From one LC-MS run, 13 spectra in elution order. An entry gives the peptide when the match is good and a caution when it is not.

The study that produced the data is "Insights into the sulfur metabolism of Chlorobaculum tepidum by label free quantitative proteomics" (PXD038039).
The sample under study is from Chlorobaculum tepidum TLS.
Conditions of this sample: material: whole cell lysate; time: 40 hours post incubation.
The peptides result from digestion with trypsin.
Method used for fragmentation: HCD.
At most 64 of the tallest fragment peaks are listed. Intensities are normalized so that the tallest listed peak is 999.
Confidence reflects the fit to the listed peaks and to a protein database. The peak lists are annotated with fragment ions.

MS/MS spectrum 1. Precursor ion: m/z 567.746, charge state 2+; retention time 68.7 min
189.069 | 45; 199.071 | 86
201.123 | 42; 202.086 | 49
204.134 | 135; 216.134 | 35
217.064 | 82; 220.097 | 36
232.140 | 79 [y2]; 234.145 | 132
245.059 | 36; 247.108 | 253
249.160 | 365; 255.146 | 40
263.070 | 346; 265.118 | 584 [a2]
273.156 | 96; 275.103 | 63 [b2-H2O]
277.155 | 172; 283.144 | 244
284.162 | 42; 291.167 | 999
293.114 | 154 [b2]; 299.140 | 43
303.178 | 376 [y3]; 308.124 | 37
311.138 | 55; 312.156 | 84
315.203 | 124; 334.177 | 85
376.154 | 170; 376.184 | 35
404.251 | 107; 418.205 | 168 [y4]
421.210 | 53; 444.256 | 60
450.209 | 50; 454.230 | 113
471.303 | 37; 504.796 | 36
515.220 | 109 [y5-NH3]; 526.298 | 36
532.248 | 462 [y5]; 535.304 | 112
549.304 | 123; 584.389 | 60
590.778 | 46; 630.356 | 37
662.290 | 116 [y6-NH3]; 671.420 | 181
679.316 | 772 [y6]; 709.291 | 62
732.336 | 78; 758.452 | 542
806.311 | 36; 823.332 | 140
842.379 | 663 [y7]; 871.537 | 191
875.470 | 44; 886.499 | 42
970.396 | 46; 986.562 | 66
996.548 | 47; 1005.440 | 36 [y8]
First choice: EYYFNDAGR
Confidence: confident
Probably co-isolated: M[+15.9949]DLSSLRPAK/2 at m/z 567.30, with b2 = 263.070; y3 = 315.203; b3 = 376.154; y4 = 471.303; y5 = 584.389; y6 = 671.420; y7 = 758.452; y8 = 871.537; y9 = 986.562

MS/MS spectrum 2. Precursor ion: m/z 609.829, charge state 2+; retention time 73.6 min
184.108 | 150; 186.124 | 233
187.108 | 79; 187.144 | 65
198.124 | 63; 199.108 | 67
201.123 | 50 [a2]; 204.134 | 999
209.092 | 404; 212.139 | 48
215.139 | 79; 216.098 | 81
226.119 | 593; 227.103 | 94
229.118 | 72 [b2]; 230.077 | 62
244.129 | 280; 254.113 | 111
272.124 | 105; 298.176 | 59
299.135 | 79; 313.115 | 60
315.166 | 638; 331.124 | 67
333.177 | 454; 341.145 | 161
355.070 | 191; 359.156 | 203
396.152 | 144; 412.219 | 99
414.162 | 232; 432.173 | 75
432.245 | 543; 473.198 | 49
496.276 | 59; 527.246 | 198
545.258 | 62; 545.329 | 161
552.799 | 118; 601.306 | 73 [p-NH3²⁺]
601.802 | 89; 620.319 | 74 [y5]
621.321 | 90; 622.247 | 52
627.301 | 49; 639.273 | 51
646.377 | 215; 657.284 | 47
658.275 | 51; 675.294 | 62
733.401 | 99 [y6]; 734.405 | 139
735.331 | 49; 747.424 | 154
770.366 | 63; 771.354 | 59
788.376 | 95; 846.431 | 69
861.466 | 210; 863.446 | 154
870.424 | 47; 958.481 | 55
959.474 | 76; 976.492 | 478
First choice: LDKELTMNVR
Confidence: probable

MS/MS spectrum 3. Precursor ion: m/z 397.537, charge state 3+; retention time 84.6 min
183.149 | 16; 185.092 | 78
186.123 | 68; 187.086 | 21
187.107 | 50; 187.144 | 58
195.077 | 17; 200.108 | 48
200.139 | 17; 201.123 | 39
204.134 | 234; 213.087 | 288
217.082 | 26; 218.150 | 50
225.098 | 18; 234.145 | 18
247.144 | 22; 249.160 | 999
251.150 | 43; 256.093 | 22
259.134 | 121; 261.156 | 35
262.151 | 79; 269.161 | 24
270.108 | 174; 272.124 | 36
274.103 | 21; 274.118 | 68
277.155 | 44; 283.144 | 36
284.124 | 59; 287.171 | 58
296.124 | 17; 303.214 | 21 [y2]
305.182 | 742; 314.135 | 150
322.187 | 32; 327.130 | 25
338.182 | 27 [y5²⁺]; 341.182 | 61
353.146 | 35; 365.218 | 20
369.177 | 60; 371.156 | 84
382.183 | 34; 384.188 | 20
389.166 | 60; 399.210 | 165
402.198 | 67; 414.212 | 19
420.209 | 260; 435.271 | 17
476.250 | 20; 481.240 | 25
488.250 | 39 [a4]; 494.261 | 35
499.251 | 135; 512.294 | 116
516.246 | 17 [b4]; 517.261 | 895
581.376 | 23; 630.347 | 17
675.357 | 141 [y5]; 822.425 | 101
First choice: EWTVGEWRK
Confidence: likely

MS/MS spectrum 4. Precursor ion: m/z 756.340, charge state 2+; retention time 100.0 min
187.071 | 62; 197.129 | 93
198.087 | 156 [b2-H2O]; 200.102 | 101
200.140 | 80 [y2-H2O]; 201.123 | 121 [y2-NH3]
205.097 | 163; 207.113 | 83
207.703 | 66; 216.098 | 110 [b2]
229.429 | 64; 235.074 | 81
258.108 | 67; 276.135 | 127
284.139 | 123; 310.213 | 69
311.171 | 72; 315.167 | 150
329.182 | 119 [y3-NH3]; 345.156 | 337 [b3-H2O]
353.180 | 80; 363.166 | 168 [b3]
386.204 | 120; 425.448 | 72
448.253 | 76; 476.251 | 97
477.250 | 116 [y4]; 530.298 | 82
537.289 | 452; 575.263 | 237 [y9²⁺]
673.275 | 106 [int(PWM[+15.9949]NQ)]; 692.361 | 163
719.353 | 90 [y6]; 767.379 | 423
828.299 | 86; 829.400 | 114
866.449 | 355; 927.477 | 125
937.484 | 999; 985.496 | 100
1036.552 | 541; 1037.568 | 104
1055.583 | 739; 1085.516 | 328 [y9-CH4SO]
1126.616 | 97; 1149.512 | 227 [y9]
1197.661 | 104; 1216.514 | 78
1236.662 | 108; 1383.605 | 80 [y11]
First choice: QSFPWM[+15.9949]NQMQAK
Confidence: probable
Probably co-isolated: FGASLVAVTEPHQR/2 at m/z 756.40, with b2 = 205.097; b3 = 276.135; b5 = 476.251; y4 = 537.289; y6 = 767.379; y7 = 866.449; y8 = 937.484; y9 = 1036.552; y11 = 1236.662

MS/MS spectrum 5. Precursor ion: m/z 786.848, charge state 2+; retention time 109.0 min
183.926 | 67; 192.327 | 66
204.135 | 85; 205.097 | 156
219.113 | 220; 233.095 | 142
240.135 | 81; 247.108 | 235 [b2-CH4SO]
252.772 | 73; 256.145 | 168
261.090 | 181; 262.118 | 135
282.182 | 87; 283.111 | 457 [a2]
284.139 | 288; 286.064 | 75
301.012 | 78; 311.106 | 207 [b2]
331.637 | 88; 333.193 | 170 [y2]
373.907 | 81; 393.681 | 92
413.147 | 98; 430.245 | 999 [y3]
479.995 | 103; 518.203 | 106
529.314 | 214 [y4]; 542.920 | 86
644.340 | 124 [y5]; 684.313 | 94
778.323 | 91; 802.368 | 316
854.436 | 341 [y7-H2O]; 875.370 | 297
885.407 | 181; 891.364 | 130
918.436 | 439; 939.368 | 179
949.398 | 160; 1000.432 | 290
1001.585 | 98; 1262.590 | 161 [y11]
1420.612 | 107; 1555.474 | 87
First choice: M[+15.9949]YTDSSDIDVPWK
Confidence: probable

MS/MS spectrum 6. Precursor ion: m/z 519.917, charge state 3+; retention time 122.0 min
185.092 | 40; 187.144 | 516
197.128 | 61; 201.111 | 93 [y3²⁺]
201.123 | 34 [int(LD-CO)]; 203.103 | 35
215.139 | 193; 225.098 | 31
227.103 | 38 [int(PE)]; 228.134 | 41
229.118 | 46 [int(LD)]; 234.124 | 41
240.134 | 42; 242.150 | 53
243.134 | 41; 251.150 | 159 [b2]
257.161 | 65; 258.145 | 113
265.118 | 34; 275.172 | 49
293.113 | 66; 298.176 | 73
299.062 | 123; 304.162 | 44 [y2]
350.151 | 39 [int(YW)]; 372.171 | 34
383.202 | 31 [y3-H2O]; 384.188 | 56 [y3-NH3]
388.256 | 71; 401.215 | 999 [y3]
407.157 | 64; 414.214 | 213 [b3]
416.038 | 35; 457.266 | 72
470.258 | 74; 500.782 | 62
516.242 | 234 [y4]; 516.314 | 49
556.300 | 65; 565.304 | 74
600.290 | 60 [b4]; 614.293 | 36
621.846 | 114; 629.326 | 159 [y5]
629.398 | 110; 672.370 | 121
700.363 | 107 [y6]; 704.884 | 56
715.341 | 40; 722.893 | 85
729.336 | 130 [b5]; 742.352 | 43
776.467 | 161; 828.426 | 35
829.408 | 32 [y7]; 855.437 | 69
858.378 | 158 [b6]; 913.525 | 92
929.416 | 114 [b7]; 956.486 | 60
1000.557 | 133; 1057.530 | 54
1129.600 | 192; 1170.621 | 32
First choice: LHYWEEALDPER
Confidence: confident
Probably co-isolated: LTTIESHFLQLQK/3 at m/z 519.96, with b2 = 215.139; y2 = 275.172; y3 = 388.256; y4 = 516.314; y5 = 629.398; y6 = 776.467; y7 = 913.525; y8 = 1000.557; y9 = 1129.600; b10 = 1170.621

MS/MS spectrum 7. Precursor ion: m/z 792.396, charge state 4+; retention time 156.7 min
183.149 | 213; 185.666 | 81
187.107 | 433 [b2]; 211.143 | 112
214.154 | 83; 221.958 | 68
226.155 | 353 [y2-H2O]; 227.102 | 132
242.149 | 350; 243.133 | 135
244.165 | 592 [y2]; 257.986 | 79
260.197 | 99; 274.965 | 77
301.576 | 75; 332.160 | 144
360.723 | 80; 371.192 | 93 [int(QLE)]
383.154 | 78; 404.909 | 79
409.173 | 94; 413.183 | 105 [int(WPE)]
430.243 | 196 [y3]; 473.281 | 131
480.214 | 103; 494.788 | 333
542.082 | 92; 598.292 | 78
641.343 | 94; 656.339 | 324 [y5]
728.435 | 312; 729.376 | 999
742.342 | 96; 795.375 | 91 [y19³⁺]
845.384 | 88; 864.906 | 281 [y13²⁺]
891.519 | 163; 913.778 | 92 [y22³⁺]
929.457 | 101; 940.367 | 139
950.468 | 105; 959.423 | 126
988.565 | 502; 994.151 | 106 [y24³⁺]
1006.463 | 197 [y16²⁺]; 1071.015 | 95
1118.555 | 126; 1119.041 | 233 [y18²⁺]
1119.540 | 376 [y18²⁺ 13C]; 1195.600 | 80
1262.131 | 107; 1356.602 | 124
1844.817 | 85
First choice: SVIQLEIM[+15.9949]PKPADFRQEDNPWPEWPK
Confidence: probable

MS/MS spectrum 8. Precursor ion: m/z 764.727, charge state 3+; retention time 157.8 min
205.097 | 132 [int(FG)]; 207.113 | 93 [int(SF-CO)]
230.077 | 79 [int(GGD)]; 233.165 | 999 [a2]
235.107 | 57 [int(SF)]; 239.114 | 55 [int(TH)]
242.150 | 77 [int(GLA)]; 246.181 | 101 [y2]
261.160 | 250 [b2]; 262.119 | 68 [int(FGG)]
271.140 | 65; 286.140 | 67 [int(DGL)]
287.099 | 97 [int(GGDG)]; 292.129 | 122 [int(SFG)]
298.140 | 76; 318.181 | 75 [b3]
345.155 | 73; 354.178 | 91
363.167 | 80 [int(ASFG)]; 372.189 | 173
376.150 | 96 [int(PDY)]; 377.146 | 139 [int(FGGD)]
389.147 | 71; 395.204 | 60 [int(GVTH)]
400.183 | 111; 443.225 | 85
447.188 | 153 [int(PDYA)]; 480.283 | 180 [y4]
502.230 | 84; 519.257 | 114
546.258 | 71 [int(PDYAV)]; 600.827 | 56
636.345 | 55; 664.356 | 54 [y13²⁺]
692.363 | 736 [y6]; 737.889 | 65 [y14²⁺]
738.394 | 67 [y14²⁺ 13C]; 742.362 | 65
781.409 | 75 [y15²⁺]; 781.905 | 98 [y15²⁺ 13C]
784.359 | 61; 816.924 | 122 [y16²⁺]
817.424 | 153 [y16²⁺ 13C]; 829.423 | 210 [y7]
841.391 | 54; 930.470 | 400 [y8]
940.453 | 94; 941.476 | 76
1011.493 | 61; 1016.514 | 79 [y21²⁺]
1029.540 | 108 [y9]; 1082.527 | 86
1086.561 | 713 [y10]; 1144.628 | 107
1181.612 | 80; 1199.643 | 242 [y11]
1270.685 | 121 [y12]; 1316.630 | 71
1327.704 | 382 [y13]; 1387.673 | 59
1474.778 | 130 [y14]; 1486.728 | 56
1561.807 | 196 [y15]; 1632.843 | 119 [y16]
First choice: LFGGDGLASFGALGVTHPDYAVK
Confidence: confident

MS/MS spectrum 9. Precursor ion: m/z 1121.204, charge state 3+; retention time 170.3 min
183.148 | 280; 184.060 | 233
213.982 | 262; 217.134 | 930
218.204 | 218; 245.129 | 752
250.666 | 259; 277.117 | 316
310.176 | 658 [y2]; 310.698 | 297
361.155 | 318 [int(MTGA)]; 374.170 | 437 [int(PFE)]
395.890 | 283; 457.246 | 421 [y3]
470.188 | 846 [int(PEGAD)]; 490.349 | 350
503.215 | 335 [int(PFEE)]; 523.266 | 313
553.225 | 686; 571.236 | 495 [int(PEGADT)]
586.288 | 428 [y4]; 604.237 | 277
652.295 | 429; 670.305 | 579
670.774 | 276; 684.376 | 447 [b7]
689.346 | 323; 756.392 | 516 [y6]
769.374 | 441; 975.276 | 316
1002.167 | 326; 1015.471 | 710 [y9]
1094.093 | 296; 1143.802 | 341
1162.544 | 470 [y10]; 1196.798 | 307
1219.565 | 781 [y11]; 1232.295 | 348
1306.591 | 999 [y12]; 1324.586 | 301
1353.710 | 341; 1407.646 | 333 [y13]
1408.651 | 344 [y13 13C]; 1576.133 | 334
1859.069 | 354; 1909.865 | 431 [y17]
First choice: IMTGAPIPEGADTVVPFEETSGFGSDAVEFYK
Confidence: probable

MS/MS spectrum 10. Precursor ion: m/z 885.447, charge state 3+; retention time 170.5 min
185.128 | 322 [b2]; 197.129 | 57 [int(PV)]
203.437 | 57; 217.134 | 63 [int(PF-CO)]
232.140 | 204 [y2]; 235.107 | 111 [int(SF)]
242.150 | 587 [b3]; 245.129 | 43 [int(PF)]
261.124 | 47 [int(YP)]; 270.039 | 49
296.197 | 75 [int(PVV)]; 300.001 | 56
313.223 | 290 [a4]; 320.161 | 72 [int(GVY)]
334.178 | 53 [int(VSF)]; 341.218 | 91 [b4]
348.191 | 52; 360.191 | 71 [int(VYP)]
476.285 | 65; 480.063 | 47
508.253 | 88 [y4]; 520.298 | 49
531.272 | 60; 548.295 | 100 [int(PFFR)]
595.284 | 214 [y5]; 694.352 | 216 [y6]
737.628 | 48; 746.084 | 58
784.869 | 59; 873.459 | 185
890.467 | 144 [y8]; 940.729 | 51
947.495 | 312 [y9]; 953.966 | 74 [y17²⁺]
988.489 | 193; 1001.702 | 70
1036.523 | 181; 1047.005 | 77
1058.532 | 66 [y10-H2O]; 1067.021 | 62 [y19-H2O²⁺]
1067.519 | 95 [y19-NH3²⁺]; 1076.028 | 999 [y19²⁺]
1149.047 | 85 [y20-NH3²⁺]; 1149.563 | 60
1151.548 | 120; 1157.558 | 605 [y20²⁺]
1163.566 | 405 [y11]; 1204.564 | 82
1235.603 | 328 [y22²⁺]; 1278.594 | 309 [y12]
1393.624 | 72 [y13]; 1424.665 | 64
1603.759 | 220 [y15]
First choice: ALGVYPFFRPIDDSEGPVVSFEGR
Confidence: confident

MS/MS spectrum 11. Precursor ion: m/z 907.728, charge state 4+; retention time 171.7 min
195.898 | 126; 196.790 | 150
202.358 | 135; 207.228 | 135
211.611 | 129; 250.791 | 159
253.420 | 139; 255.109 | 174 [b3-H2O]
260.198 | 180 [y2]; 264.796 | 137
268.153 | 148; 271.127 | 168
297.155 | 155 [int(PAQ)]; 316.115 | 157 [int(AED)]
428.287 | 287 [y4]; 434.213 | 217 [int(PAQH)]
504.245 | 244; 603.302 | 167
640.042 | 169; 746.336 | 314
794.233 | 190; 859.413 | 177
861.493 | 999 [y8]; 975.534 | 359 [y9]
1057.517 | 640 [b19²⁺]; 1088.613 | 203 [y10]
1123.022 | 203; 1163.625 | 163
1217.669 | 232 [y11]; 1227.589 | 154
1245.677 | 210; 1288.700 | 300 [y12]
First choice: GTNYLIQQNHAKPVFSAEDILAELNPAQHPALK
Confidence: probable

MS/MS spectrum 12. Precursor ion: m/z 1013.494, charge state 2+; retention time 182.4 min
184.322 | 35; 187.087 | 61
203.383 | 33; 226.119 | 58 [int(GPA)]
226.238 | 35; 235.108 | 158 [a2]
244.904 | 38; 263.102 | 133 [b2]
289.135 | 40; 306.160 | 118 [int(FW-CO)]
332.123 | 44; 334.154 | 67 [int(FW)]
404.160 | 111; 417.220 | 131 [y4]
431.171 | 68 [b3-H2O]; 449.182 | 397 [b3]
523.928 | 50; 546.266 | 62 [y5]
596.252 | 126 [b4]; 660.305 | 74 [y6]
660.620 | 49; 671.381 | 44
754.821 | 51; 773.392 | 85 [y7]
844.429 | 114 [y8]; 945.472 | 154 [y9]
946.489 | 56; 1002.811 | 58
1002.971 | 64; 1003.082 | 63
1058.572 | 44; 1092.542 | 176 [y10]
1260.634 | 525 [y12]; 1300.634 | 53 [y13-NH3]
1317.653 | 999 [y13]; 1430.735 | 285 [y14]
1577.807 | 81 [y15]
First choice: DFWFIGPAFTALNEGGQR
Confidence: confident

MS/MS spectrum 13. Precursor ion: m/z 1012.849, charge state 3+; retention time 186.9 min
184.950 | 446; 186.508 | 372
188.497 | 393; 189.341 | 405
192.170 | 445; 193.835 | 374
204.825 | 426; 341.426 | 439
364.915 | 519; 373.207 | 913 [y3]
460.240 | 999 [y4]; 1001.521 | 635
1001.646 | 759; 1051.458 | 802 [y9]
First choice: M[+15.9949]LENEEIKTIILALGTSIGEEEFSPEK
Confidence: possible